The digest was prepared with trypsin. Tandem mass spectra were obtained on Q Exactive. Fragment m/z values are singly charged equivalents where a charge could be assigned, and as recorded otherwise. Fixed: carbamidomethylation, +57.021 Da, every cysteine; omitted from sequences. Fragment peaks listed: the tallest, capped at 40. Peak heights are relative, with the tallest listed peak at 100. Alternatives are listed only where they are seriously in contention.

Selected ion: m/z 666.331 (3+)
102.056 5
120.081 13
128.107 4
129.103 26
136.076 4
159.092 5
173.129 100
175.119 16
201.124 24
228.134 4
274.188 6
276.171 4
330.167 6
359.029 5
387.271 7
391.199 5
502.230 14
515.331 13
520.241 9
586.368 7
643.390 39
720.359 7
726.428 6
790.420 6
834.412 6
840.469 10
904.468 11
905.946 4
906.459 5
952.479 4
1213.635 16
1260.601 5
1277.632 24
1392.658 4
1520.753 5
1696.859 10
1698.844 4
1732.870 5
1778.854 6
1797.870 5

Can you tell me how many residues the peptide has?
Length: 17 residues.

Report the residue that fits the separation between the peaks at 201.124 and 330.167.
A residue mass of 129.043, that of glutamate (E), matches the observed gap of 129.043.

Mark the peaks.
y(1) at 175.119 | y(2) at 274.188 | y(3) at 387.271 | y(4) at 515.331 | y(5) at 586.368 | y(6) at 643.390 | y(7) at 790.420 | y(8) at 904.468 | y(11) at 1277.632 | y(12) at 1392.658 | y(13) at 1520.753 | y(14)++ at 834.412 | b(2) at 201.124 | b(3) at 330.167 | b(6) at 720.359 | y(7)-CH4SO at 726.428 | y(8)-CH4SO at 840.469 | y(11)-CH4SO at 1213.635 | y(11)-NH3 at 1260.601 | y(15)-CH4SO at 1732.870 | y(15)-H2O at 1778.854 | a(2) at 173.129 | int(FK) at 276.171 | int(FKD) at 391.199 | int(EFKD) at 520.241 | Imm-E at 102.056 | Imm-F at 120.081

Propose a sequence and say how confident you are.
SIEFKDPFENM(+15.99)GAQLVR - very high

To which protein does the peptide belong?
Chaperonin HSP60, mitochondrial (HSP60, Q37683), residues 66 to 82.

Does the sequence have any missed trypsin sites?
1, C-terminal to K5.

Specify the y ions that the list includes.
y1, y2, y3, y4, y5, y6, y7, y8, y11, y12, y13 and y14.

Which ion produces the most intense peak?
The peak at m/z 173.129 is the ion a(2), which here means the first 2 residues (SI), charge 1+, minus CO.